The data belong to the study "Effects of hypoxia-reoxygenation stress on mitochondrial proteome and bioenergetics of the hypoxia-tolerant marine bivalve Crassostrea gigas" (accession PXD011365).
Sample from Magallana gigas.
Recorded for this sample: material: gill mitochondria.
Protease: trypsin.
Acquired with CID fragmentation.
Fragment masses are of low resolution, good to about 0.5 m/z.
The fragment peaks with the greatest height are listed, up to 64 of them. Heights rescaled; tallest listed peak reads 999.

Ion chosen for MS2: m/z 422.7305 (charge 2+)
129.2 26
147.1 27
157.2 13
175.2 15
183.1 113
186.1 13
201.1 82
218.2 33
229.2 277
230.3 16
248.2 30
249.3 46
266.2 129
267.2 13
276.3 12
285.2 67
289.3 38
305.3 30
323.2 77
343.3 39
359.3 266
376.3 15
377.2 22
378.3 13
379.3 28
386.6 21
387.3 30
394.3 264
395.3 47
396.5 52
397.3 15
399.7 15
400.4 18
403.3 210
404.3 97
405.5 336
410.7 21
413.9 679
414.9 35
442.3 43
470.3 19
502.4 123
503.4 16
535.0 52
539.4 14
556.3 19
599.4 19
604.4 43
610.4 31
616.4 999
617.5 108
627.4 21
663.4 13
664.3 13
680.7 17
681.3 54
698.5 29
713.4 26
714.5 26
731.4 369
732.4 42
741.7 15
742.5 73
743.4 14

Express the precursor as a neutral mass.
Take the m/z, subtract 1.00728, multiply what remains by 2, and you get 843.446 Da.

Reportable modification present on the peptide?
None to report.

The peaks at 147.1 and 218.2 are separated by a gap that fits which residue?
Observed difference: 71.1. Matching residue: alanine (A). Residue mass: 71.0.

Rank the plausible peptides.
IDNVNAAK - secure

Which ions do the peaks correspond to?
147.1 is y1+ +K | 218.2 is y2+ +A | 289.3 is y3+ +A | 403.3 is y4+ +N | 502.4 is y5+ +V | 616.4 is y6+ +N | 731.4 is y7+ +D | 229.2 is b2+ +ID | 343.3 is b3+ +N | 442.3 is b4+ +V | 627.4 is b6+ +NA | 698.5 is b7+ +A | 129.2 is y1-H2O+ | 713.4 is y7-H2O+ | 714.5 is y7-NH3+ | 610.4 is b6-NH3+ | 681.3 is b7-NH3+ | 201.1 is a2+ or y2-NH3+ | 413.9 is precursor-H2O++ | 503.4 is y5+ isotope | 617.5 is y6+ isotope | 732.4 is y7+ isotope

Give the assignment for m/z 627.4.
The signal at m/z 627.4 is annotated b6+: the first 6 residues (IDNVNA), charge 1+.

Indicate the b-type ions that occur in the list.
b2, b3, b4, b6 and b7.